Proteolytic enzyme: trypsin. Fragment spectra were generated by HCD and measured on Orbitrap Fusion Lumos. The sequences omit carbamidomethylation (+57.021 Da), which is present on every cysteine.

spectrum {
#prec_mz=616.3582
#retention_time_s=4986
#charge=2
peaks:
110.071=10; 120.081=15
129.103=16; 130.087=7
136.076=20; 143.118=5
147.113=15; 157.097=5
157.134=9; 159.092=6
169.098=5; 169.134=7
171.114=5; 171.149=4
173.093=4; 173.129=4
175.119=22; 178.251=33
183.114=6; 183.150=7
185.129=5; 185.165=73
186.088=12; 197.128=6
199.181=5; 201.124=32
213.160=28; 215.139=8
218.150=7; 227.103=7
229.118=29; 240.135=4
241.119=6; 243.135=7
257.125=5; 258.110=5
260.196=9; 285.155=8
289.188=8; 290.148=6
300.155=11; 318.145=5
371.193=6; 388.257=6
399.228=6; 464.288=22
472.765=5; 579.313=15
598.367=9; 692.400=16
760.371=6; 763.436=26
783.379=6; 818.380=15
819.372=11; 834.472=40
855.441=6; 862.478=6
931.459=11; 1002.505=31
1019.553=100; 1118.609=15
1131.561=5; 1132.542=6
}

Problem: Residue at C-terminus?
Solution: K, that is, lysine.

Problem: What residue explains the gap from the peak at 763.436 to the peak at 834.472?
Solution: Gap 71.036: alanine (A), residue mass 71.037.

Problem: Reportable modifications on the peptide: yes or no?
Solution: No reportable modification.

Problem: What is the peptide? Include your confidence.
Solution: IVGQAALDGFLK - secure

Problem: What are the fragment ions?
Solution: 120.08 immonium F, 129.10 y1-H2O, 130.09 y1-NH3, 147.11 y1, 157.10 int(VG), 157.13 int(AL-CO), 185.13 int(AL), 185.17 a2, 186.09 int(GQ), 201.12 int(LD-CO), 213.16 b2, 229.12 int(LD), 257.13 int(GQA), 260.20 y2, 285.16 int(VGQ), 300.16 int(ALD), 371.19 int(AALD), 464.29 y4, 472.77 y9-H2O++, 579.31 y5, 692.40 y6, 763.44 y7, 834.47 y8, 1019.55 y10, 1118.61 y11

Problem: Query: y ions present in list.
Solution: y1, y2, y4, y5, y6, y7, y8, y10 and y11.

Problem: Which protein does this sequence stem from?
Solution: Histidinol-phosphate aminotransferase (hisC, Q2RL44), residues 192 to 203 (other genes whose proteins hold it: 1).

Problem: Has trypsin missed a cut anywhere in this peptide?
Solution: There are none.